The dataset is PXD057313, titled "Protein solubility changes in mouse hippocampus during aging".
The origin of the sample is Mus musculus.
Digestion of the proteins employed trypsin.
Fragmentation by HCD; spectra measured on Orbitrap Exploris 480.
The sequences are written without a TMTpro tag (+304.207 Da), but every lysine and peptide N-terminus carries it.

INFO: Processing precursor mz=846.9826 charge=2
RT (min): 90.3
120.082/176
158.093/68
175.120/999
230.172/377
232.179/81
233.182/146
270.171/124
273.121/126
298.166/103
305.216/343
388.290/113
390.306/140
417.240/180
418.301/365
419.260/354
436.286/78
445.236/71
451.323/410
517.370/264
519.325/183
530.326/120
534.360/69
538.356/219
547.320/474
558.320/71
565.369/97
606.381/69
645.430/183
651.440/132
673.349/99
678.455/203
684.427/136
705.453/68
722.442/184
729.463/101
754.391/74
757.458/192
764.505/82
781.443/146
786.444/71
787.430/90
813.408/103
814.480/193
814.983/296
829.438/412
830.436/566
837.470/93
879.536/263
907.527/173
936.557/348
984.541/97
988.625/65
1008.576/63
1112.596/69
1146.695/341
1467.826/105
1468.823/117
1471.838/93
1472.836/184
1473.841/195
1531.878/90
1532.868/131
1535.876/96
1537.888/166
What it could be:
1) LVQFDTSM[+15.9949]K: firm, 98%
Elemental formula: C63[13C]14H127N13[15N]4O22S | Theoretical neutral mass: 1691.9413 Da | Mass error: +5.5 ppm | Explained intensity: 28% | Backbone bonds with an ion: 6 of 8 | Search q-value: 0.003 | Source protein: Mitochondrial amidoxime reducing component 2 (Mtarc2, Q922Q1) | Order not shown by the fragments: F4-D5, S7-M8
Annotated peaks: 120.08: immonium F, 305.22: cleaved tag, 390.31: a1, 418.30: b1, 451.32: y1, 517.37: b2, 534.36: y2-CH4SO, 645.43: b3, 722.44: y4-CH4SO, 786.44: y4, 814.98: parent-CH4SO^2, 837.47: y5-CH4SO, 879.54: a5, 907.53: b5, 984.54: y6-CH4SO, 1008.58: b6, 1112.60: y7-CH4SO